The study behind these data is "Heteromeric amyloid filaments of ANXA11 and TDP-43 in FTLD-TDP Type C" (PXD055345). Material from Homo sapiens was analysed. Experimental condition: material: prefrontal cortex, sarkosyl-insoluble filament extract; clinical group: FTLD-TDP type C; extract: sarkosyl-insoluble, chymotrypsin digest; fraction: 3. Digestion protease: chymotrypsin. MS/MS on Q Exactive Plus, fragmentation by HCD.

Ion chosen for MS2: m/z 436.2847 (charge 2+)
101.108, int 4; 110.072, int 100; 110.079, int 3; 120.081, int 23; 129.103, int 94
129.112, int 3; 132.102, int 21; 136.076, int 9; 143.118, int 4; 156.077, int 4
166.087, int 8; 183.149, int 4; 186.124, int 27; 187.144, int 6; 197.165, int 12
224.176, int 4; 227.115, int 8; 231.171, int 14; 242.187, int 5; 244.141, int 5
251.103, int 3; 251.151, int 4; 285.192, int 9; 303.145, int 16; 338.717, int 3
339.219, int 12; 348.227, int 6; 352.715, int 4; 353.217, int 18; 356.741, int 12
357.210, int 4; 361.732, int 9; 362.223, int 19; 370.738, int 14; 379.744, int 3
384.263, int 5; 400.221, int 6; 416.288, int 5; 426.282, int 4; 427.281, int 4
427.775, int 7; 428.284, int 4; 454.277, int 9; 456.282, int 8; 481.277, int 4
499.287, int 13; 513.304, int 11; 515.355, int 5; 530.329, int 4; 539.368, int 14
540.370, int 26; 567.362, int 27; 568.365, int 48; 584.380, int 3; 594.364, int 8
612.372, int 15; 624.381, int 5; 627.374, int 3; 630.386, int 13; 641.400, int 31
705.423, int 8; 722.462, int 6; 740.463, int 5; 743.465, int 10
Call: KLDVGKVL, secure, 99%
Mods: none
Formula: C40H74N10O11
Calculated mass: 870.5539 Da
Mass error: +1.1 ppm
Matched intensity: 29%
Backbone bonds with an ion: 7 of 7
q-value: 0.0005
Species: Homo sapiens
Marked peaks: 101.108 = a1 | 132.102 = y1 | 224.176 = b2-H2O | 231.171 = y2 | 242.187 = b2 | 285.192 = int(VGK) | 357.210 = b3 | 361.732 = b7-H2O^2+ | 362.223 = b7-NH3^2+ | 370.738 = b7^2+ | 384.263 = int(VGKV) | 400.221 = int(DVGK) | 416.288 = y4 | 427.281 = p-H2O^2+ | 427.775 = p-NH3^2+ | 456.282 = b4 | 513.304 = b5 | 515.355 = y5 | 612.372 = y6-H2O | 630.386 = y6 | 641.400 = b6 | 722.462 = b7-H2O | 740.463 = b7 | 743.465 = y7